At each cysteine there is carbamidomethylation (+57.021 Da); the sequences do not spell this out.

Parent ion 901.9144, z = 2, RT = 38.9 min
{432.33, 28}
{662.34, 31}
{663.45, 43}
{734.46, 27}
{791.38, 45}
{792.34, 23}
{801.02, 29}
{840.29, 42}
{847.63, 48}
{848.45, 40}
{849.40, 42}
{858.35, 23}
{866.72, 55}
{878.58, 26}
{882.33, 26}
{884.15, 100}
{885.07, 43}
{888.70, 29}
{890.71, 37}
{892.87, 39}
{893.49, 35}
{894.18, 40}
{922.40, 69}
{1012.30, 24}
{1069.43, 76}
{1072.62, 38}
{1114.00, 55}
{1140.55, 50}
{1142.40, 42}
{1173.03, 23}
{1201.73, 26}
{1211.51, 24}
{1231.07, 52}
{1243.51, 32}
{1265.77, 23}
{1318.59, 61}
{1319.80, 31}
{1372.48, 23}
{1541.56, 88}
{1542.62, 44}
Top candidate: SFDELAAFMETEGLSR, almost certain, 99%
Molecular formula: C78H119N19O28S
Calculated monoisotopic mass: 1801.8193 Da
Precursor mass error: -2.8 ppm
Intensity explained: 36%
Bond coverage: 9 of 15
Neutral mass: 1801.814 Da
Labelled peaks:
{432.33, 28} = y4+
{662.34, 31} = y6+
{663.45, 43} = ?
{734.46, 27} = b7+
{791.38, 45} = y7+
{792.34, 23} = y7+ iso1
{801.02, 29} = ?
{840.29, 42} = ?
{847.63, 48} = ?
{848.45, 40} = ?
{849.40, 42} = ?
{858.35, 23} = y15++
{866.72, 55} = ?
{878.58, 26} = ?
{882.33, 26} = ?
{884.15, 100} = ?
{885.07, 43} = ?
{888.70, 29} = ?
{890.71, 37} = ?
{892.87, 39} = p-H2O++
{893.49, 35} = ?
{894.18, 40} = ?
{922.40, 69} = y8+
{1012.30, 24} = b9+
{1069.43, 76} = y9+
{1072.62, 38} = ?
{1114.00, 55} = ?
{1140.55, 50} = y10+
{1142.40, 42} = ?
{1173.03, 23} = ?
{1201.73, 26} = ?
{1211.51, 24} = y11+
{1231.07, 52} = ?
{1243.51, 32} = ?
{1265.77, 23} = ?
{1318.59, 61} = ?
{1319.80, 31} = ?
{1372.48, 23} = ?
{1541.56, 88} = b14+
{1542.62, 44} = b14+ iso1

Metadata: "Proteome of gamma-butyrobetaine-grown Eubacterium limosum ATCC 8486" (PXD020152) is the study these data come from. Sample: Eubacterium limosum. Conditions of this sample: strain: ATCC 8486; genome: CP019962.1; material: cells; treatment: gamma-butyrobetaine as growth substrate; dose: 50 mM; medium: defined anaerobic low salt medium. Digestion enzyme: trypsin. Data were collected on Orbitrap Fusion. Low-resolution MS/MS; allow 0.5 m/z on fragment masses.